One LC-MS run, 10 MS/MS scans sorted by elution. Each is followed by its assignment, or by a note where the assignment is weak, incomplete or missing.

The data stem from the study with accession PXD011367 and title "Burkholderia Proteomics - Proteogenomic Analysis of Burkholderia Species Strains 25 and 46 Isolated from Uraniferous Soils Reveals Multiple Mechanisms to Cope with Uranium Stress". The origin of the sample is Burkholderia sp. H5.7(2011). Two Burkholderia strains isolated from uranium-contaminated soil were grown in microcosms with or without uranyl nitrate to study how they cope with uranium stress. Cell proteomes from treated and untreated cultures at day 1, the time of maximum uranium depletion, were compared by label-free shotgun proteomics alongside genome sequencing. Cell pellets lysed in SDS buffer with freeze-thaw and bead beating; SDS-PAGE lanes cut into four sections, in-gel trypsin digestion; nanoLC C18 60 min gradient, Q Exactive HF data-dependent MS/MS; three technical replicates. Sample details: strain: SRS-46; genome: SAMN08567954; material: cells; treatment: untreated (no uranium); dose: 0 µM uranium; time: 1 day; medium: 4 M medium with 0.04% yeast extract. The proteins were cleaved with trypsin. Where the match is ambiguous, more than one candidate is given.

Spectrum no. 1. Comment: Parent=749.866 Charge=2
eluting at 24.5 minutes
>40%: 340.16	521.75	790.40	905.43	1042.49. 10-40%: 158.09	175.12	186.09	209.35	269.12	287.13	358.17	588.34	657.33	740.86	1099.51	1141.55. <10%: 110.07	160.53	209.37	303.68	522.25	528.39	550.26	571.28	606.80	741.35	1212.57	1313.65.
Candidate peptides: {"(cam)-GATAVHDSDLNSVR": 0.70}
Interpreted peaks: {"Imm-H": 110.07, "a2": 158.09, "y1": 175.12, "b2": 186.09, "b3-H2O": 269.12, "b3": 287.13, "b4-H2O": 340.16, "b4": 358.17, "y9^2": 521.75, "y10^2": 571.28, "y5": 588.34, "y11^2": 606.80, "y12^2": 657.33, "parent-H2O^2": 740.86, "parent-NH3^2": 741.35, "y7": 790.40, "y8": 905.43, "y9": 1042.49, "y10": 1141.55, "y12": 1313.65}

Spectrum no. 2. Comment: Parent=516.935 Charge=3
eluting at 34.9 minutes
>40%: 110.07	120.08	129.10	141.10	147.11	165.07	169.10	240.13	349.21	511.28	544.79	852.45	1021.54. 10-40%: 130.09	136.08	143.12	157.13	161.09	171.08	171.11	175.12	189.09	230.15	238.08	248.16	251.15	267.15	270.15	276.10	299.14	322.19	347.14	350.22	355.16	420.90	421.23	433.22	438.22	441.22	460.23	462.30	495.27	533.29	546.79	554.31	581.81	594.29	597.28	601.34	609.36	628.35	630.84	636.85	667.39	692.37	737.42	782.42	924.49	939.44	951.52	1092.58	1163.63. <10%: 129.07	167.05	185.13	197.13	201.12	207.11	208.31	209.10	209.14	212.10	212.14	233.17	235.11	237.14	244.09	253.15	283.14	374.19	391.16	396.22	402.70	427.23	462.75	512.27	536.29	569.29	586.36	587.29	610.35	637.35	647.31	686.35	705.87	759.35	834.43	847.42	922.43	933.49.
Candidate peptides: {"M(ox)QAIHVDGAFLTTK with an M+1 precursor": 0.99}
Formula: C68H110N18O21S
Calculated mass: 1546.7814 Da
Interpreted peaks: {"Imm-H": 110.07, "Imm-F": 120.08, "y1-H2O": 129.10, "y1-NH3": 130.09, "y1": 147.11, "b2-CH4SO": 212.10, "y2-H2O": 230.15, "int(DGA)": 244.09, "y2": 248.16, "b2": 276.10, "b3-CH4SO": 283.14, "b5^2": 299.14, "int(AIH)": 322.19, "b3": 347.14, "y3": 349.21, "int(IHV)": 350.22, "int(DGAF)": 391.16, "b4-CH4SO": 396.22, "b4": 460.23, "y4": 462.30, "parent-CH4SO^3": 495.27, "b5-CH4SO": 533.29, "y10^2": 544.79, "a5": 569.29, "b5": 597.28, "y11^2": 601.34, "y5": 609.36, "y12^2": 636.85, "y13-NH3^2": 692.37, "y7": 737.42, "y8": 852.45, "b9": 939.44, "y9": 951.52}

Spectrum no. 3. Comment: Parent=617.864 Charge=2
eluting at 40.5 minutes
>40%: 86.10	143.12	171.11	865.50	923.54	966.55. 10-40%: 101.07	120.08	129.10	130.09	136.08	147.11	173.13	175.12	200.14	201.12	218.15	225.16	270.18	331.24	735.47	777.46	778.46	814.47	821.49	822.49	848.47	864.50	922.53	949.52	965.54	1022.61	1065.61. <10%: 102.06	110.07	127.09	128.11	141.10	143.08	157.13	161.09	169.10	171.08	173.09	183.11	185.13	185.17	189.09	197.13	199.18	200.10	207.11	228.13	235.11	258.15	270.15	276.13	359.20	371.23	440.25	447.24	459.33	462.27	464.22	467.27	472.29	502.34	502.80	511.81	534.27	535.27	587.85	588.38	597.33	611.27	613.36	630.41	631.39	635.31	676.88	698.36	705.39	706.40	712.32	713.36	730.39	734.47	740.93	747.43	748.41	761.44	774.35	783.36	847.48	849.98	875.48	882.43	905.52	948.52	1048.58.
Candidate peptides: {"GLVTSFQK(carb)LAK": 0.90}
Formula: C56H95N15O16
Calculated mass: 1233.7081 Da
Interpreted peaks: {"Imm-L/I": 86.10, "Imm-Q": 101.07, "Imm-F": 120.08, "y1-H2O": 129.10, "y1-NH3": 130.09, "a2": 143.12, "y1": 147.11, "b2": 171.11, "y2-H2O": 200.14, "y2-NH3": 201.12, "y2": 218.15, "b3": 270.18, "y3": 331.24, "b4": 371.23, "b5-H2O": 440.25, "int(FQK(carb))": 447.24, "int(TSFQ)": 464.22, "int(SFQK(carb))": 534.27, "y5-NH3": 613.36, "y6": 777.46, "y7": 864.50, "y8-NH3": 948.52, "y8": 965.54}

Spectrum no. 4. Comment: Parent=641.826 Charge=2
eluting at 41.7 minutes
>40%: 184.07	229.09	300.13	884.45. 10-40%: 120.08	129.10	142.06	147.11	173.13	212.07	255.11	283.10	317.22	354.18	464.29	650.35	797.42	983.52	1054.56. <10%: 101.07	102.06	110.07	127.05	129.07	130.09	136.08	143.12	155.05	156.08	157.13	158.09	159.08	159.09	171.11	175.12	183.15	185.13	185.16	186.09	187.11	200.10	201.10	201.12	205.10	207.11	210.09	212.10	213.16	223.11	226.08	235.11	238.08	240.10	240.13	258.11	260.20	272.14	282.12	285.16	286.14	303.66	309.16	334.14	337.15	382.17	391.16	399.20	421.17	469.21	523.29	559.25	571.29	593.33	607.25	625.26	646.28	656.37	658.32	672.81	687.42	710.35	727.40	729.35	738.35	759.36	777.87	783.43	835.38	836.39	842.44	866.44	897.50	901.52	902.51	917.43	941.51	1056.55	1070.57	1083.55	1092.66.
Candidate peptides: {"(cam)-GNAVSFGEFGLK": 0.45}
Interpreted peaks: {"Imm-E": 102.06, "Imm-F": 120.08, "y1-H2O": 129.10, "y1-NH3": 130.09, "int(AV-CO)": 143.12, "y1": 147.11, "int(NA-CO)": 158.09, "int(AV)": 171.11, "int(NA)": 186.09, "int(VS)": 187.11, "a2": 201.10, "int(FG)": 205.10, "int(SF-CO)": 207.11, "b2-NH3": 212.07, "b2": 229.09, "int(SF)": 235.11, "y2": 260.20, "a3": 272.14, "b3-H2O": 282.12, "b3-NH3": 283.10, "int(NAV)": 285.16, "b3": 300.13, "y3": 317.22, "int(FGE)": 334.14, "b4-NH3": 382.17, "int(GEFG)": 391.16, "b4": 399.20, "int(SFGE)": 421.17, "y4": 464.29, "b5-NH3": 469.21, "y5": 593.33, "y6": 650.35, "y7": 797.42, "y8-H2O": 866.44, "y8": 884.45, "y9": 983.52, "y10": 1054.56}

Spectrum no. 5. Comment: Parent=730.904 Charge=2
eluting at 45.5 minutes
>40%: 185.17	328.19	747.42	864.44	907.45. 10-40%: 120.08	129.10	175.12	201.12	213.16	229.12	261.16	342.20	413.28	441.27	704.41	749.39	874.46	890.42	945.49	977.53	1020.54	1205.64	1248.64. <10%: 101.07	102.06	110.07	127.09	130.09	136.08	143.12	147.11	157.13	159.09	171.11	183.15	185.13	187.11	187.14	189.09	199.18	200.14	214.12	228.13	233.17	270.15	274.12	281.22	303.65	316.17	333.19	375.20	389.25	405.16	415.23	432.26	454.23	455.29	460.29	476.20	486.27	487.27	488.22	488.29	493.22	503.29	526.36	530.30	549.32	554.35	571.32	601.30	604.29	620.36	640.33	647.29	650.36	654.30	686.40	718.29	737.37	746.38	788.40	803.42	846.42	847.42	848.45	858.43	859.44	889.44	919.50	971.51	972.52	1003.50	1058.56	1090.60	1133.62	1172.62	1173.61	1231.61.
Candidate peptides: {"VIDLIC(cam)PFAK(carb)GGK": 0.90}
Formula: C66H109N17O18S
Calculated mass: 1459.7857 Da
Interpreted peaks: {"Imm-F": 120.08, "y1-H2O": 129.10, "y1-NH3": 130.09, "y1": 147.11, "a2": 185.17, "y2-NH3": 187.11, "int(ID-CO)": 201.12, "b2": 213.16, "int(ID)": 229.12, "y3": 261.16, "int(IC(cam))": 274.12, "int(PFA)": 316.17, "b3": 328.19, "int(IDL)": 342.20, "int(C(cam)PF)": 405.16, "a4": 413.28, "y4-NH3": 415.23, "y4": 432.26, "b4": 441.27, "y8^2": 454.23, "int(IDLI)": 455.29, "int(C(cam)PFA)": 476.20, "y5-NH3": 486.27, "y5": 503.29, "a5": 526.36, "b5": 554.35, "y6": 650.36, "y7": 747.42, "y8-NH3": 890.42, "y8": 907.45, "y9-NH3": 1003.50, "y9": 1020.54, "y10": 1133.62, "y11-NH3": 1231.61, "y11": 1248.64}

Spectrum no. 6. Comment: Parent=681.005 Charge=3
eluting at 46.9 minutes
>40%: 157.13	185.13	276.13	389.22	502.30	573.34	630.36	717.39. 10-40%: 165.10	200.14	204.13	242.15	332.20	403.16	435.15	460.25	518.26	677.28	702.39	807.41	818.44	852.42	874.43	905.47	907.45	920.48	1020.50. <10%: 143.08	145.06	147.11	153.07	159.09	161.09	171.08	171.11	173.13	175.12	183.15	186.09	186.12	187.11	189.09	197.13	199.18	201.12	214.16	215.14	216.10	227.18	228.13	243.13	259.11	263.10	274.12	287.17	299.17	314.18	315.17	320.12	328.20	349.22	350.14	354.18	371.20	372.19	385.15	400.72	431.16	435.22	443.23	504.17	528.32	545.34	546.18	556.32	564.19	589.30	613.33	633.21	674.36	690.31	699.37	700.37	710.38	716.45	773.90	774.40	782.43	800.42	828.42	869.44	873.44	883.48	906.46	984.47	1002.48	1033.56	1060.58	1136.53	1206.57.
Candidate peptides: {"AIFQLEN(deam)GFDSTSGALGQGK": 0.95}
Formula: C89H137N23O32
Calculated mass: 2039.9800 Da
Interpreted peaks: {"int(SG)": 145.06, "y1": 147.11, "a2": 157.13, "int(ST-CO)": 161.09, "int(ST-H2O)": 171.08, "int(LG)": 171.11, "b2": 185.13, "int(GQ)": 186.09, "y2-H2O": 186.12, "y2-NH3": 187.11, "int(ST)": 189.09, "y2": 204.13, "int(QL-CO)": 214.16, "int(LE-CO)": 215.14, "int(SGA)": 216.10, "int(QL)": 242.15, "int(LE)": 243.13, "int(FD)": 263.10, "int(FQ)": 276.13, "y6^2": 287.17, "int(LGQ)": 299.17, "y3-NH3": 315.17, "int(N(deam)GF)": 320.12, "b3": 332.20, "int(QLE)": 371.20, "y4-NH3": 372.19, "y4": 389.22, "y9-H2O^2": 400.72, "int(N(deam)GFD)": 435.15, "b4-NH3": 443.23, "b4": 460.25, "y5": 502.30, "int(FQLE)": 518.26, "a5": 545.34, "b5-NH3": 556.32, "b5": 573.34, "y7-NH3": 613.33, "y7": 630.36, "y8-H2O": 699.37, "y8-NH3": 700.37, "b6": 702.39, "y8": 717.39, "y9": 818.44, "b8": 874.43, "y10": 905.47, "y11": 1020.50, "b10": 1136.53, "y13-H2O": 1206.57}

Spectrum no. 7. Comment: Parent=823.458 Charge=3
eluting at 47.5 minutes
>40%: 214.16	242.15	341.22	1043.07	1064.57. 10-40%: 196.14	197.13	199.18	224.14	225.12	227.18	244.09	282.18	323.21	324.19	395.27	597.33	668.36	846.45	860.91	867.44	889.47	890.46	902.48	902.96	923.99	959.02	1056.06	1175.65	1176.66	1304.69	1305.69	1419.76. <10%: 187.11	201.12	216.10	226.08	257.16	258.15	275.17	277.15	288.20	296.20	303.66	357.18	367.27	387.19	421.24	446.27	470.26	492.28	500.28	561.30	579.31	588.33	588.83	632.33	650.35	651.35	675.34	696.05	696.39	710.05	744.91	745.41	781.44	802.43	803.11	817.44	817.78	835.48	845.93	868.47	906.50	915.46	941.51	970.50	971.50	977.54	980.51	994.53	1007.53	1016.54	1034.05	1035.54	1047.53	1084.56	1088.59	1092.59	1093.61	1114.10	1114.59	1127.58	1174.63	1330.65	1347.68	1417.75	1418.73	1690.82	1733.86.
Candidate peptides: {"QLVPAILSDALSENKTLNDK(carb)QK": 0.90}
Formula: C106H182N30O37
Calculated mass: 2467.3282 Da
Interpreted peaks: {"int(VP)": 197.13, "int(IL-CO)": 199.18, "int(LS)": 201.12, "a2": 214.16, "int(EN-CO)": 216.10, "b2-H2O": 224.14, "b2-NH3": 225.12, "int(EN-H2O)": 226.08, "int(IL)": 227.18, "b2": 242.15, "int(EN)": 244.09, "y2-H2O": 257.16, "y2-NH3": 258.15, "y2": 275.17, "int(PAI)": 282.18, "b3-H2O": 323.21, "b3-NH3": 324.19, "b3": 341.22, "int(LSDA)": 387.19, "int(PAIL)": 395.27, "b4-NH3": 421.24, "y3": 446.27, "b5-NH3": 492.28, "y8-H2O^2": 500.28, "y4": 561.30, "int(PAILSD)": 597.33, "y5": 675.34, "y19^3": 710.05, "b15-H2O^2": 781.44, "parent-H2O^3": 817.44, "parent-NH3^3": 817.78, "y15^2": 867.44, "y7": 889.47, "y16-NH3^2": 915.46, "y16^2": 923.99, "y17-H2O^2": 971.50, "y17^2": 980.51, "y18-NH3^2": 1007.53, "y19-NH3^2": 1056.06, "y19^2": 1064.57, "b20-H2O^2": 1088.59, "y20^2": 1114.10, "y9-NH3": 1114.59, "y11-NH3": 1330.65, "y11": 1347.68, "y15": 1733.86}

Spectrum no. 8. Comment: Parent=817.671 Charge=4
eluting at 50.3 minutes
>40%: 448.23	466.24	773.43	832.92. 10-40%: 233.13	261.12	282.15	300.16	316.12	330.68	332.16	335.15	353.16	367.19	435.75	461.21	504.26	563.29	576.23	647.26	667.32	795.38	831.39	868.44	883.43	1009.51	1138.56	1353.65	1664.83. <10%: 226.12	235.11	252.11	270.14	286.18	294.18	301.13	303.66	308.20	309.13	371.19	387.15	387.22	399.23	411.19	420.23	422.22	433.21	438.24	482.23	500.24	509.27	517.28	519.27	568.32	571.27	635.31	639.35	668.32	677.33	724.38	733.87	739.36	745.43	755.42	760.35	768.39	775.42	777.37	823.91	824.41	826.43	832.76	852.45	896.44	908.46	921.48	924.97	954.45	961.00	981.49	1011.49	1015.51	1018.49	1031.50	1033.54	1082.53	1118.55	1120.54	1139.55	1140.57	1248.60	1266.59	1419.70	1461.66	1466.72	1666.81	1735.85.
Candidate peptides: {"(carb)-AHTLPPLPYAEDALAPTISQETIQYHYGK": 0.90}
Formula: C149H223N37O46
Calculated mass: 3266.6248 Da
Interpreted peaks: {"int(PY-CO)": 233.13, "int(YA)": 235.11, "b2": 252.11, "int(PY)": 261.12, "int(APT)": 270.14, "b5^2": 282.15, "int(DAL)": 300.16, "int(YH)": 301.13, "int(LPP)": 308.20, "int(AED)": 316.12, "b6^2": 330.68, "int(PYA)": 332.16, "b3-H2O": 335.15, "b3": 353.16, "y3": 367.19, "int(DALA)": 371.19, "int(AEDA)": 387.15, "b7^2": 387.22, "int(PTIS)": 399.23, "b8^2": 435.75, "a4": 438.24, "b4-H2O": 448.23, "int(PYAE)": 461.21, "b4": 466.24, "y4": 504.26, "b9^2": 517.28, "b5": 563.29, "int(PPLPY)": 568.32, "int(PYAED)": 576.23, "int(PPLPYA)": 639.35, "int(PYAEDA)": 647.26, "y5": 667.32, "y11-H2O^2": 668.32, "y11^2": 677.33, "y12^2": 733.87, "a7": 745.43, "b7-H2O": 755.42, "b7": 773.43, "y6": 795.38, "y14-H2O^2": 823.91, "y14-NH3^2": 824.41, "y14^2": 832.92, "y15^2": 868.44, "y7": 908.46, "y16^2": 924.97, "y8": 1009.51, "b9": 1033.54, "y19^2": 1082.53, "y9-H2O": 1120.54, "y9": 1138.56, "y10-H2O": 1248.60, "y11": 1353.65, "b13": 1419.70, "y12": 1466.72, "y14": 1664.83, "y15": 1735.85}

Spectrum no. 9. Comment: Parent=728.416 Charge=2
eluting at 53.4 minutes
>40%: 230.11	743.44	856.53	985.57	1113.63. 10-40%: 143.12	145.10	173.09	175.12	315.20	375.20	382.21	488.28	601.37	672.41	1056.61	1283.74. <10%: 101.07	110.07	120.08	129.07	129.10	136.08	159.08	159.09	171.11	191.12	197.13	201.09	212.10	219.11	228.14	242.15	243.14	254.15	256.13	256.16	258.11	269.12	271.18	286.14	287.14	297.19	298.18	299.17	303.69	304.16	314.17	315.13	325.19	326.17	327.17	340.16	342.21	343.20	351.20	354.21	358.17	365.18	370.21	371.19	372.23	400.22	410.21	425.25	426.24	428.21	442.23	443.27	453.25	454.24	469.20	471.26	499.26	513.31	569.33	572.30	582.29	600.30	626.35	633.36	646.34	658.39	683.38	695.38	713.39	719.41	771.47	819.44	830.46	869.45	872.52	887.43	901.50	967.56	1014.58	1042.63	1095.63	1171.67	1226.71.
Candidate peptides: no peptide assigned

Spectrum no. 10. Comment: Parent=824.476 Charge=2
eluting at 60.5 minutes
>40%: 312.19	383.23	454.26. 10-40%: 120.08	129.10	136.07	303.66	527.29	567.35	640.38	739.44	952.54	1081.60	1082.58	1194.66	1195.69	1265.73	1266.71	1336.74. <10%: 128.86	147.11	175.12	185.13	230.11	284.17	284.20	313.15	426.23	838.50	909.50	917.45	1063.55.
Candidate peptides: {"(fo)-AVLAALENVVLGSVHK": 0.90}
Formula: C74H126N20O22
Calculated mass: 1646.9356 Da
Interpreted peaks: {"y1-H2O": 129.10, "y1": 147.11, "int(LA)": 185.13, "y2": 284.17, "a3": 284.20, "b3": 312.19, "b4": 383.23, "b5": 454.26, "y5": 527.29, "b6": 567.35, "y6": 640.38, "y7": 739.44, "y8": 838.50, "b9": 909.50, "y9": 952.54, "y10": 1081.60, "y11": 1194.66, "y13": 1336.74}